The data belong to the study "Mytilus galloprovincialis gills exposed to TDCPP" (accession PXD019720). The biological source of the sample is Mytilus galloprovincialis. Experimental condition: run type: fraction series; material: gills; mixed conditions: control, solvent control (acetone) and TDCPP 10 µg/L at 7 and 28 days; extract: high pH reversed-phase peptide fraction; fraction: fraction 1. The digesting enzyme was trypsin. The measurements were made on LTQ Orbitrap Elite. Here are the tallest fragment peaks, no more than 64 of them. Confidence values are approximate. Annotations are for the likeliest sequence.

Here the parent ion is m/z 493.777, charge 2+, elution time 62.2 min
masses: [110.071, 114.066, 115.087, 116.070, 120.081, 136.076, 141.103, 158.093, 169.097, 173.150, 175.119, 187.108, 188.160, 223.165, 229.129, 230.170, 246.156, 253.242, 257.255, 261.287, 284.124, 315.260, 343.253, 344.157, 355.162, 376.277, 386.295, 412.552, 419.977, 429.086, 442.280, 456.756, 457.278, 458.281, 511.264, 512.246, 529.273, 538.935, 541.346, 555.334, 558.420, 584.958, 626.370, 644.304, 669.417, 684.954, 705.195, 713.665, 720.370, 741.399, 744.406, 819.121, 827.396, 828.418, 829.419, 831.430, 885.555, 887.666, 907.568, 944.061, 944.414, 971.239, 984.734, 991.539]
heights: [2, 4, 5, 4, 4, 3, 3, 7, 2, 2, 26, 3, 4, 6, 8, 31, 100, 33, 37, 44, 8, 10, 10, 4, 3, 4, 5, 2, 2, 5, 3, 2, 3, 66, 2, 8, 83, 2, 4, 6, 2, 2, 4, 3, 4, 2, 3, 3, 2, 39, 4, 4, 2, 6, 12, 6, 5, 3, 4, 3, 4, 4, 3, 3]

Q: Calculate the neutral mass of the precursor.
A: 985.539 Da; that is (m/z − 1.00728) times 2.

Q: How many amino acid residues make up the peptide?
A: It contains 7 residues.

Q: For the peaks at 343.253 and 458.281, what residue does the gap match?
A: The separation is 115.028, consistent with aspartate (D) at residue mass 115.027.

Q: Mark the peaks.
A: 141.103 internal-PA-CO, 158.093 y(1)-NH3, 169.097 internal-PA, 175.119 y(1), 229.129 y(2)-NH3, 230.170 whole tag, 246.156 y(2), 284.124 internal-DPA, 315.260 a(1), 343.253 b(1), 344.157 y(3)-NH3, 355.162 internal-PADA, 458.281 b(2), 511.264 y(5)-H2O, 512.246 y(5)-NH3, 529.273 y(5), 555.334 b(3), 626.370 b(4), 644.304 y(6), 741.399 b(5)

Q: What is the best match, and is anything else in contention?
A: (tmt)-LDPADAR
Confidence: 0.99
Next best: none

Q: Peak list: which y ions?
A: y1, y2, y5 and y6.

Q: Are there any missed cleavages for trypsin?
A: Missed sites: 0.

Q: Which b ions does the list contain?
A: b1, b2, b3, b4 and b5.